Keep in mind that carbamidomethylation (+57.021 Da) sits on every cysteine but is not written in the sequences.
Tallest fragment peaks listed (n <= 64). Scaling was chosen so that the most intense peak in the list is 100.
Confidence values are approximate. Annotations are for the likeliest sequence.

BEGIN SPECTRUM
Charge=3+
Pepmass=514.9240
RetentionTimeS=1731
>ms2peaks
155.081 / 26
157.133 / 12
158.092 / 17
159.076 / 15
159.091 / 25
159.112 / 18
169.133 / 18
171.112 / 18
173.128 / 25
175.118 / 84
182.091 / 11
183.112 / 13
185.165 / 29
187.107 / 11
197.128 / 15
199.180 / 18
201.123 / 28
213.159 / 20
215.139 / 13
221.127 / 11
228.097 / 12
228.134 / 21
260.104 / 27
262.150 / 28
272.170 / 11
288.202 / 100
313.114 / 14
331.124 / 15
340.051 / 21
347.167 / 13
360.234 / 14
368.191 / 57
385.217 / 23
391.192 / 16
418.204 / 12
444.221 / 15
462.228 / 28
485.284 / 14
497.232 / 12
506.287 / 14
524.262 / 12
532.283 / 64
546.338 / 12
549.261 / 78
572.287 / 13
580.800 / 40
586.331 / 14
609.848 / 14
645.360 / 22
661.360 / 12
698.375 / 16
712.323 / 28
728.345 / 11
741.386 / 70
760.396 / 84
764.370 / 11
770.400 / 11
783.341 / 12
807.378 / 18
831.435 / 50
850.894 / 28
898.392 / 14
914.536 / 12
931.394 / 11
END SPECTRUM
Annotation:
175.12 y1
262.15 y2
391.19 y3
462.23 y4
549.26 y5
712.32 y6
898.39 y8
385.22 b3
532.28 b4
760.40 b6
831.44 b7
158.09 y1-17
444.22 y4-18
497.23 y9-18(2+)
368.19 b3-17
Best match: RLDFIDAYSAESR
Confidence: secure
Next best: none found
Modifications: none
Molecular formula: C67H103N19O23
Mass error: +1.8 ppm
Matched intensity: 39%
Bonds covered: 10 of 12
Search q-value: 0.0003

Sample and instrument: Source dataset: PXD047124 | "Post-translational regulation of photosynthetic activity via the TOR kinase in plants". The sample under study is from Nicotiana benthamiana. Cleaved with trypsin. Note that the data were acquired on Q Exactive with HCD fragmentation.